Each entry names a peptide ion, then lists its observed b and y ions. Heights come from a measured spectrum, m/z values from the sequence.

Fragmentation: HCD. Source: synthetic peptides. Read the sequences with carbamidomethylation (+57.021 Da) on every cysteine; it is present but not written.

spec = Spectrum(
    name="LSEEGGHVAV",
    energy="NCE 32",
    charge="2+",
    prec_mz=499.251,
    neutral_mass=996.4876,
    mzs=[118.086, 189.123, 201.123, 330.166, 355.659, 425.251, 482.272, 539.294, 573.251, 710.310, 797.379, 884.411],
    intensities=[0.28, 0.29, 0.76, 0.36, 0.10, 0.14, 0.08, 0.39, 0.04, 0.20, 0.45, 1.00],
    label=["y1", "y2", "b2", "b3", "b7^2", "y4", "y5", "y6", "b6", "b7", "y8", "y9"]
)

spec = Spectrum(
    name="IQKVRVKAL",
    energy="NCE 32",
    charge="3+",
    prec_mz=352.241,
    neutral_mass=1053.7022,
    mzs=[132.102, 203.139, 242.150, 331.234, 407.287, 462.311, 471.316, 586.404, 685.472, 724.483, 813.567],
    intensities=[0.55, 0.48, 0.10, 0.09, 0.44, 1.00, 0.16, 0.20, 0.70, 0.08, 0.15],
    label=["y1", "y2", "b2", "y3", "y7^2", "b8^2", "y8^2", "y5", "y6", "b6", "y7"]
)

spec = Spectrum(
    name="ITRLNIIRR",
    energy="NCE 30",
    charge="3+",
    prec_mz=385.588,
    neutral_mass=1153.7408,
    mzs=[175.119, 215.139, 222.656, 279.198, 299.687, 331.220, 336.219, 371.240, 392.761, 444.304, 490.822, 521.336, 598.367, 711.451, 824.535],
    intensities=[1.00, 0.12, 0.04, 0.08, 0.08, 0.17, 0.08, 0.38, 0.25, 0.17, 0.50, 0.75, 0.46, 0.17, 0.04],
    label=["y1", "b2", "y3^2", "y4^2", "b5^2", "y2", "y5^2", "b3", "y6^2", "y3", "b8^2", "y8^2", "b5", "b6", "b7"]
)

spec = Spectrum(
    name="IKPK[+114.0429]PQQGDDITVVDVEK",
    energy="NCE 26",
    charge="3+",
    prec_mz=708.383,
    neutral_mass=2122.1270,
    mzs=[147.113, 242.186, 276.155, 375.224, 467.777, 490.251, 496.288, 553.801, 581.377, 589.319, 611.315, 659.330, 667.857, 688.388, 718.381, 767.915, 771.886, 789.435, 806.488, 902.519, 941.481, 1005.529, 1017.546, 1132.573, 1189.595, 1221.622, 1542.765],
    intensities=[0.05, 0.19, 0.02, 0.05, 0.05, 0.05, 0.04, 0.03, 0.08, 0.11, 0.11, 0.04, 0.07, 0.12, 0.04, 0.02, 0.16, 0.36, 0.04, 0.07, 1.00, 0.04, 0.08, 0.05, 0.14, 0.03, 0.08],
    label=["y1", "b2", "y2", "y3", "b7^2", "y4", "b8^2", "b9^2", "b4", "y5", "b10^2", "y12^2", "b11^2", "y6", "b12^2", "b13^2", "y14^2", "y7", "b6", "y8", "y16^2", "y17^2", "y9", "y10", "y11", "b10", "y14"]
)

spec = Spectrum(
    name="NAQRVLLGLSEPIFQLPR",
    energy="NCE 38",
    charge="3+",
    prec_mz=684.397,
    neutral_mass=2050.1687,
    mzs=[175.119, 186.087, 272.172, 285.161, 341.703, 385.256, 426.756, 435.763, 470.247, 500.285, 513.314, 569.315, 660.383, 682.399, 773.467, 795.484, 852.505, 870.520, 965.589, 999.562, 1052.621, 1086.594, 1181.664, 1256.700],
    intensities=[0.15, 0.02, 0.18, 0.02, 0.01, 0.10, 0.05, 0.09, 0.08, 0.01, 0.16, 0.09, 0.55, 0.21, 0.16, 0.14, 0.47, 1.00, 0.12, 0.08, 0.05, 0.14, 0.15, 0.03],
    label=["y1", "b2", "y2", "b5^2", "b6^2", "y3", "b8^2", "y7^2", "b4", "y8^2", "y4", "b5", "y5", "b6", "y6", "b7", "b8", "y7", "b9", "y8", "b10", "y9", "b11", "y11"]
)

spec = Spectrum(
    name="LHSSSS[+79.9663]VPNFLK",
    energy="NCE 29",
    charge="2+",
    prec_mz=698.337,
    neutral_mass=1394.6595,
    mzs=[147.113, 251.150, 260.197, 338.182, 407.265, 425.214, 618.361, 641.795, 717.429, 778.313, 884.428, 1058.492, 1136.477, 1145.524, 1249.561],
    intensities=[0.18, 1.00, 0.11, 0.17, 0.03, 0.04, 0.45, 0.35, 0.06, 0.03, 0.04, 0.07, 0.04, 0.36, 0.04],
    label=["y1", "b2", "y2", "b3", "y3", "b4", "y5", "y11^2", "y6", "b7", "y7", "y9", "b10", "y10", "b11"]
)

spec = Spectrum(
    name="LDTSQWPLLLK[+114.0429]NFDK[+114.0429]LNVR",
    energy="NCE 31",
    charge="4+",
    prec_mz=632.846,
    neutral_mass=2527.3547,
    mzs=[175.119, 229.118, 330.166, 372.230, 388.230, 429.743, 501.314, 545.257, 560.299, 600.016, 662.042, 681.368, 731.336, 737.910, 743.452, 794.452, 828.389, 850.994, 858.479, 899.520, 941.473, 992.560, 1005.548, 1119.591, 1361.728],
    intensities=[0.08, 0.21, 0.05, 0.03, 0.11, 0.03, 0.11, 0.10, 0.02, 0.20, 0.03, 0.28, 0.10, 0.41, 0.12, 0.43, 0.04, 0.17, 0.09, 1.00, 0.04, 0.22, 0.08, 0.17, 0.03],
    label=["y1", "b2", "b3", "y5^2", "y3", "y6^2", "y4", "b5", "y8^2", "y13^3", "y14^3", "y9^2", "b6", "y10^2", "y5", "y11^2", "b7", "y12^2", "y6", "y13^2", "b8", "y14^2", "y7", "y8", "y9"]
)

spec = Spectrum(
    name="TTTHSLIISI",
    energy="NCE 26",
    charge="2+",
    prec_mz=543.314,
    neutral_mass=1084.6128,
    mzs=[132.102, 219.134, 332.218, 377.708, 434.250, 477.766, 528.241, 641.325, 754.409, 867.493, 954.525],
    intensities=[0.23, 1.00, 0.10, 0.03, 0.05, 0.07, 0.05, 0.16, 0.74, 0.65, 0.11],
    label=["y1", "y2", "y3", "b7^2", "b8^2", "b9^2", "b5", "b6", "b7", "b8", "b9"]
)

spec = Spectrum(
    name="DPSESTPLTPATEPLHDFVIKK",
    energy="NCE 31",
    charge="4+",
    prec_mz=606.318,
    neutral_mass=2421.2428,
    mzs=[147.113, 213.087, 275.208, 300.119, 388.292, 429.162, 443.761, 498.949, 516.194, 532.631, 548.829, 602.677, 613.351, 617.241, 634.429, 663.874, 699.393, 714.294, 747.919, 749.456, 798.443, 827.378, 886.515, 928.426, 999.599, 1096.651, 1225.694, 1326.742],
    intensities=[0.15, 0.09, 0.15, 0.05, 0.06, 0.08, 0.07, 0.62, 0.03, 0.06, 0.26, 0.01, 0.04, 0.33, 0.08, 0.21, 0.25, 0.07, 1.00, 0.11, 0.14, 0.25, 0.07, 0.06, 0.02, 0.26, 0.02, 0.04],
    label=["y1", "b2", "y2", "b3", "y3", "b4", "y7^2", "y13^3", "b5", "y14^3", "y9^2", "y16^3", "y10^2", "b6", "y5", "y11^2", "y12^2", "b7", "y13^2", "y6", "y14^2", "b8", "y7", "b9", "y8", "y9", "y10", "y11"]
)

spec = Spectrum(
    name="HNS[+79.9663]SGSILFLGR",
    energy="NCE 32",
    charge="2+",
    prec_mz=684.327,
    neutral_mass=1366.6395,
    mzs=[175.119, 232.140, 252.109, 345.224, 419.107, 475.277, 492.293, 563.161, 605.377, 650.193, 718.461, 763.277, 805.493, 862.515, 876.361, 949.547, 1023.430, 1116.545, 1136.514, 1230.588],
    intensities=[0.13, 0.17, 1.00, 0.18, 0.09, 0.02, 0.27, 0.03, 0.28, 0.03, 0.13, 0.05, 0.12, 0.30, 0.09, 0.65, 0.06, 0.18, 0.04, 0.11],
    label=["y1", "y2", "b2", "y3", "b3", "y9^2", "y4", "b5", "y5", "b6", "y6", "b7", "y7", "y8", "b8", "y9", "b9", "y10", "b10", "y11"]
)

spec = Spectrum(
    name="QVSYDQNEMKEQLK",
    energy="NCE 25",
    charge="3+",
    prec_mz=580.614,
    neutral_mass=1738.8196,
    mzs=[147.113, 228.134, 260.197, 388.255, 388.720, 510.263, 517.298, 574.292, 631.806, 645.393, 713.338, 756.854, 776.433, 797.364, 806.388, 905.476, 1019.519],
    intensities=[0.06, 0.09, 0.03, 0.01, 0.03, 0.05, 0.04, 0.22, 0.73, 0.03, 0.27, 1.00, 0.03, 0.01, 0.06, 0.02, 0.03],
    label=["y1", "b2", "y2", "y3", "y6^2", "y8^2", "y4", "y9^2", "y10^2", "y5", "y11^2", "y12^2", "y6", "b13^2", "y13^2", "y7", "y8"]
)

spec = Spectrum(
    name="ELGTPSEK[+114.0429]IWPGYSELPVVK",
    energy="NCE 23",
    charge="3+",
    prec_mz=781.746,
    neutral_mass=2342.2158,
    mzs=[147.113, 243.134, 300.155, 401.203, 442.302, 544.803, 555.386, 628.320, 637.843, 684.429, 714.330, 771.461, 934.524, 972.017, 991.546, 1022.541, 1051.052, 1069.552, 1088.599, 1255.632, 1274.678],
    intensities=[0.04, 0.08, 0.04, 0.13, 0.07, 1.00, 0.04, 0.11, 0.22, 0.05, 0.02, 0.14, 0.08, 0.62, 0.14, 0.02, 0.16, 0.16, 0.70, 0.16, 0.09],
    label=["y1", "b2", "b3", "b4", "y4", "y10^2", "y5", "b10^2", "y11^2", "y6", "b7", "y7", "y8", "y16^2", "y9", "y17^2", "y18^2", "b9", "y10", "b10", "y11"]
)